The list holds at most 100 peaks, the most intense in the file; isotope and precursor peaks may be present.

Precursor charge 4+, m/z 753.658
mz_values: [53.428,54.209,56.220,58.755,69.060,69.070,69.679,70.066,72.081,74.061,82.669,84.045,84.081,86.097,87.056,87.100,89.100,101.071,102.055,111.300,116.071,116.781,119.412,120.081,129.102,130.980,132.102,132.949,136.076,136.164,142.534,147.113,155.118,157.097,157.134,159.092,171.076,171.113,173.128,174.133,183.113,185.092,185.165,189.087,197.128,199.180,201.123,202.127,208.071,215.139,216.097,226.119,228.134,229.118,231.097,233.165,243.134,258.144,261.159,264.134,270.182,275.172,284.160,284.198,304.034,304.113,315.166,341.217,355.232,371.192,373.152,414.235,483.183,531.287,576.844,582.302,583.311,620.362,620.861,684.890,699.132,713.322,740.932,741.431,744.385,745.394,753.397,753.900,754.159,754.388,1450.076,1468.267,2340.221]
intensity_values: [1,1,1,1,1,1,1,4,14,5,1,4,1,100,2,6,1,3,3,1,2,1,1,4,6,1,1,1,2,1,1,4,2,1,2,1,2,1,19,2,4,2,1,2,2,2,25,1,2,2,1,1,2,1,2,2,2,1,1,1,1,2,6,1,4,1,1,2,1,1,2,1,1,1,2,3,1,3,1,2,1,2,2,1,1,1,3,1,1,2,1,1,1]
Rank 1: ISTSDVTRLINSDEIQSVVRPAGQAVQK [low]
Measured neutral mass: 3010.603 Da
Assigned peaks: 147.11 (y1+), 74.06 (y1++), 275.17 (y2+), 576.84 (y11++), 620.36 (y12++), 740.93 (y14++), 201.12 (b2+), 129.10 (y1-H2O+), 258.14 (y2-NH3+), 183.11 (b2-H2O+), 284.16 (b3-H2O+), 371.19 (b4-H2O+), 173.13 (a2+), 171.08 (int. ST-H2O), 171.11 (int. AV), 189.09 (int. ST), 215.14 (int. EI-CO), 216.10 (int. QS), 226.12 (int. PAG), 228.13 (int. IN), 243.13 (int. EI), 304.11 (int. TSD), 315.17 (int. INS), 341.22 (int. LIN), 414.24 (int. QSVV), 70.07 (imm P), 72.08 (imm V), 84.05 (imm E-H2O), 84.08 (imm K-NH3), 86.10 (imm L/I), 87.06 (imm N), 101.07 (imm Q), 102.06 (imm E), 87.10 (imm L/I iso1), 174.13 (a2+ iso1), 202.13 (b2+ iso1), 620.86 (y12++ iso1), 741.43 (y14++ iso1)

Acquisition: The biological source of the sample is Cryptococcus neoformans VNI. Digestion enzyme: trypsin. MS instrument: Q Exactive HF.